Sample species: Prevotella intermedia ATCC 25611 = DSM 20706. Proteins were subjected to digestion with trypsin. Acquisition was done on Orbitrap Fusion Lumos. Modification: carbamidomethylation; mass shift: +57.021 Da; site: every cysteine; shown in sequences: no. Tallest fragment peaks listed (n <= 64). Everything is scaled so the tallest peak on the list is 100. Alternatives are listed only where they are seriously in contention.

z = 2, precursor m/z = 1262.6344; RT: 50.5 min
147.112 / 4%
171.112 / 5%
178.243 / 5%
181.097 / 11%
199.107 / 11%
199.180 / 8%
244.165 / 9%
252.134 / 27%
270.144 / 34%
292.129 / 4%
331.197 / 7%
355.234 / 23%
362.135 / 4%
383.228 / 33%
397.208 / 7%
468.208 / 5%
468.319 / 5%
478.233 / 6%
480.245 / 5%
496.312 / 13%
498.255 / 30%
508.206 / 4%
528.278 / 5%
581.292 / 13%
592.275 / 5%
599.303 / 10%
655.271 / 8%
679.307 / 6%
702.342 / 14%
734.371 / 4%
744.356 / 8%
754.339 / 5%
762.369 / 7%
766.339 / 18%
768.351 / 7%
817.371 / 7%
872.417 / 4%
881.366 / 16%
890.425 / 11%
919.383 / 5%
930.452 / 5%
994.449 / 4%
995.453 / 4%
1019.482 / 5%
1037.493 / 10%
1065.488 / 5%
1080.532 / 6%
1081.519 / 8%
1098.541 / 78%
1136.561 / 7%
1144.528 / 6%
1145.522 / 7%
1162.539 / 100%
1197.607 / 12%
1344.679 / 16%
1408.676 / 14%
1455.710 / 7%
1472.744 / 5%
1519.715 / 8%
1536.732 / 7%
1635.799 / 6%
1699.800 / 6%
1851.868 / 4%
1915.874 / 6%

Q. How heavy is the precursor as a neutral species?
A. Multiplying (m/z − 1.00728) by 2 gives a neutral mass of 2523.254 Da.

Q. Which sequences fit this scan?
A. {"LIPTAIDTYQFVPAIDSSNM[Oxidation]SPK": 0.99}

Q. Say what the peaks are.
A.
ion	m/z
y11	1162.539
y11-CH4SO	1098.541
int. PTA	270.144
int. IPTA	383.228
int. PTAID	498.255
int. PTA-H2O	252.134
y7	766.339
y8	881.366
y13-CH4SO	1344.679
y7-CH4SO	702.342
y13	1408.676
b5	496.312
y12-CH4SO	1197.607
int. PTAIDT	599.303
y2	244.165
y14-NH3	1519.715
a2	199.180
y8-CH4SO	817.371
y14	1536.732
int. PAID	397.208
y11-NH3	1145.522
y3	331.197
y4	478.233
y15-CH4SO	1635.799
y11-H2O	1144.528
y15	1699.800
y6	679.307
y17	1915.874
y9-CH4SO	930.452
y10	1065.488
y5	592.275
a5	468.319
y14-CH4SO	1472.744
y5-CH4SO	528.278
y9 isotope	995.453
int. DTYQ	508.206
y9	994.449
y17-CH4SO	1851.868
y1	147.112

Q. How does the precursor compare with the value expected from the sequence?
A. The mass error is -1.0 ppm, as the calculated m/z is 1262.6356.

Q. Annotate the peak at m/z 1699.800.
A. At m/z 1699.800: y15, corresponding to the last 15 residues (YQFVPAIDSSNMSPK), charge 1+.

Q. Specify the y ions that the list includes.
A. y1, y2, y3, y4, y5, y6, y7, y8, y9, y10, y11, y13, y14, y15 and y17.

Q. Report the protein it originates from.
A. asparaginase (CTI16_05535, A0A0S3UI49), residues 44 to 66 (shared; other genes: 6).